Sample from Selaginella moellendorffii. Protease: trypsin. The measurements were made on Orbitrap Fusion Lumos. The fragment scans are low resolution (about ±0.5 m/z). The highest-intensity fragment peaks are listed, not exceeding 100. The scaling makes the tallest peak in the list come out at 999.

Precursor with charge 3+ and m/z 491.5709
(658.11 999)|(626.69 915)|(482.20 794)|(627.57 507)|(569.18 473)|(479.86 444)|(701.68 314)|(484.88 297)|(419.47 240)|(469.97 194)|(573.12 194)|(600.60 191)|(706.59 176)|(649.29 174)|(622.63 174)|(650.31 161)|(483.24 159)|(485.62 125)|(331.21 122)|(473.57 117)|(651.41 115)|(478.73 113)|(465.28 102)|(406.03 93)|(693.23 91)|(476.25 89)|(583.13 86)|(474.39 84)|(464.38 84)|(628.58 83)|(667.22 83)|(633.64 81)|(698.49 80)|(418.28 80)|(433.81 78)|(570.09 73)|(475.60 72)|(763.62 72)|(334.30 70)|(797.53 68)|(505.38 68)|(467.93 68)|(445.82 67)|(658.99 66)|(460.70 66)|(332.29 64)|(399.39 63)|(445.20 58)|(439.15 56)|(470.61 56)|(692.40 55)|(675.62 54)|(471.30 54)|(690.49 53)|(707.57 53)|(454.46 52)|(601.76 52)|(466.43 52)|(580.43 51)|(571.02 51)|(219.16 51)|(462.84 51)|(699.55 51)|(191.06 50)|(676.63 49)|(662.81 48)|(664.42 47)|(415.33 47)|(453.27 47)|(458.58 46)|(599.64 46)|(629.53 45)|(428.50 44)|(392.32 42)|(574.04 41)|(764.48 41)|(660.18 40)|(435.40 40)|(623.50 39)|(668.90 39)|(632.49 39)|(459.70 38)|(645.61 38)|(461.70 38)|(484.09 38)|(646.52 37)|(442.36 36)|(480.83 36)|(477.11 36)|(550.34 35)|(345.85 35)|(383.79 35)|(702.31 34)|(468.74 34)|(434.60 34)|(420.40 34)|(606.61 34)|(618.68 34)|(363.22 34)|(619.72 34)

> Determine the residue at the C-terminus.
K, that is, lysine.

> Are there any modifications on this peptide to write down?
None to report.

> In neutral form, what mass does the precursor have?
1471.691 Da, found by subtracting 1.00728 from the m/z and multiplying the difference by 3.

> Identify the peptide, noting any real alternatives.
1. ASDTTHGLGQAASEK (95%)

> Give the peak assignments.
mz,ion
363.22,y3
600.60,y12++
658.11,y13++
701.68,y14++
476.25,b5
484.88,b10++
485.62,precursor-H2O+++
477.11,b5 13C

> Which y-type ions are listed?
y3, y12, y13 and y14.

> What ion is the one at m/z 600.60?
The peak at m/z 600.60 is y12++: the last 12 residues (TTHGLGQAASEK), charge 2+.